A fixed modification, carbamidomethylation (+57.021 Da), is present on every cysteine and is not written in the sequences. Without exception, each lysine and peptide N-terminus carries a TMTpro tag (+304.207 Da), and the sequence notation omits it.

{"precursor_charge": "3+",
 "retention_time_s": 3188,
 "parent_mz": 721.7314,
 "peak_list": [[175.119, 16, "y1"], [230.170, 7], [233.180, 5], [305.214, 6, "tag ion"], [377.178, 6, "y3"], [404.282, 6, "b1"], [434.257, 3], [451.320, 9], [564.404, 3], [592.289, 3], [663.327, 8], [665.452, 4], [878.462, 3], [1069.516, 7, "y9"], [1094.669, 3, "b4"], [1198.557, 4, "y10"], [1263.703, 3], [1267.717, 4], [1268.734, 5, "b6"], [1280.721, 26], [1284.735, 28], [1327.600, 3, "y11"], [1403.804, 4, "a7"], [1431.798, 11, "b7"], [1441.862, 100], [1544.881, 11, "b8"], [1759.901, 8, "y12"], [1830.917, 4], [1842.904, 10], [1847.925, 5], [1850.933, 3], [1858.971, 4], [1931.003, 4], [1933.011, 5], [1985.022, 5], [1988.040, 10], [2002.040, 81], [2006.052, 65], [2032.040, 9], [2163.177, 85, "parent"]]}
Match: VKEESSYLLESN(+0.98)R, 0.90
Mods: deamidation on N12
Calculated monoisotopic mass: 2162.1716 Da
Explained intensity: 30%
Protein's organism: Rattus norvegicus
Stretches of unproven order: L9-E10, S11-N12

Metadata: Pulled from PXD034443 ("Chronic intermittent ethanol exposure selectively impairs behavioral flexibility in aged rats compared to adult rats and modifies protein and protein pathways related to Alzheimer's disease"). Origin (species): Rattus norvegicus. The sample: material: hippocampus; time: aged (70 weeks old at start); tmt mix: ethanol gavage and water gavage rats; fraction: 22. Digest: trypsin. Mass spectrometer used: Q Exactive HF.